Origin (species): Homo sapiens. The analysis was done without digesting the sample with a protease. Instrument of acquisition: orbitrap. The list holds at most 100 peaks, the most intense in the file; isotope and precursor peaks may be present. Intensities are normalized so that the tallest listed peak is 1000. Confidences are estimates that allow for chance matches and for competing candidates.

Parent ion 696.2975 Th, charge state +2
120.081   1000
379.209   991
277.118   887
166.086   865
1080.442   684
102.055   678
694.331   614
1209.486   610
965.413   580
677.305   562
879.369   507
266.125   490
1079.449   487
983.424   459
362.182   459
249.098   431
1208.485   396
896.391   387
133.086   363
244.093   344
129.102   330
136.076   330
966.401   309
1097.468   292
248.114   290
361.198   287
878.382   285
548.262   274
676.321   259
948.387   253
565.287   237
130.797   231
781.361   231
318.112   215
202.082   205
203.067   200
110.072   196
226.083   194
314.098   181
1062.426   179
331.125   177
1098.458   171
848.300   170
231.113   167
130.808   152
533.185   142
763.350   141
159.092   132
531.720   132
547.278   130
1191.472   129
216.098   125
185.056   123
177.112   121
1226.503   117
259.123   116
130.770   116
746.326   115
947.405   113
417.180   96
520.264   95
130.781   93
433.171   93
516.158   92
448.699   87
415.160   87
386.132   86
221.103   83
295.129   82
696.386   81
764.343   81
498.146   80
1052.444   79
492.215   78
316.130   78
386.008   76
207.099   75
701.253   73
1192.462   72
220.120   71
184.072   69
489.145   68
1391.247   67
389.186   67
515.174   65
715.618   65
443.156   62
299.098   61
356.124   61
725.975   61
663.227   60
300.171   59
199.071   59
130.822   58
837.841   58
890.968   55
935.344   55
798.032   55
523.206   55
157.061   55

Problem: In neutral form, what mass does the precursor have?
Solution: From (m/z − 1.00728) × 2 we get 1390.580 Da.

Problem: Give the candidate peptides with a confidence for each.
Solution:
- QHIWESDSNEF [almost certain, 99%]

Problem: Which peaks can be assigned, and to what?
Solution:
mz,ion
102.055,imm(E)
110.072,imm(H)
120.081,imm(F)
159.092,imm(W)
166.086,y1
184.072,SN-H2O internal
185.056,SD-H2O internal
202.082,SN internal
203.067,SD internal
216.098,NE-CO internal
226.083,NE-H2O internal
244.093,NE internal
248.114,b2-H2O
249.098,b2-NH3
266.125,b2
277.118,y2-H2O
295.129,y2
300.171,IW internal
316.130,WE internal
331.125,SNE internal
361.198,b3-H2O
362.182,b3-NH3
379.209,b3
448.699,b7(2+)
492.215,b8(2+)
547.278,b4-H2O
548.262,b4-NH3
565.287,b4
676.321,b5-H2O
677.305,b5-NH3
694.331,b5
763.350,b6-H2O
764.343,b6-NH3
781.361,b6
878.382,b7-H2O
879.369,b7-NH3
896.391,b7
965.413,b8-H2O
966.401,b8-NH3
983.424,b8
1079.449,b9-H2O
1080.442,b9-NH3
1097.468,b9
1209.486,b10-NH3
1226.503,b10

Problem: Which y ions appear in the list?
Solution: y1 and y2.

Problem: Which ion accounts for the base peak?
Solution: Peak at m/z 120.081, assigned imm(F): the immonium ion of phenylalanine.